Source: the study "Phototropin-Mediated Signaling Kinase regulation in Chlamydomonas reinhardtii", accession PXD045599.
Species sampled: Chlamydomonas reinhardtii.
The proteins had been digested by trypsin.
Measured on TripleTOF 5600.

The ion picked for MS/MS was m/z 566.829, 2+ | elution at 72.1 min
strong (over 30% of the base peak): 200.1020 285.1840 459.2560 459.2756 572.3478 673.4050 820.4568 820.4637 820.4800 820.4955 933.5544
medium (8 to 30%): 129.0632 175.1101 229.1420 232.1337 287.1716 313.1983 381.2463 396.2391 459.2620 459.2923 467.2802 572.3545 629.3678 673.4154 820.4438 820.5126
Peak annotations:
- b3, 200.1020
- y3-H2O, 313.1983
- y5, 459.2620
- y9²⁺, 467.2802
- y6, 572.3545
- y7, 673.4050
- y8, 820.4637
- y9, 933.5544
Suggested sequence: AGAIFTIGAVGR
Estimated probability: 90%
Other contenders: -
Molecular formula: C51H85N15O14
Theoretical neutral mass: 1131.6400 Da
Protein: Golgi apparatus protein 1 (CHLRE_01g005050v5, A8JFZ2)
Protein's organism: Chlamydomonas reinhardtii
Observed mass: 1131.643 Da
Residues whose order the peaks leave open: A1-A3, G8-R12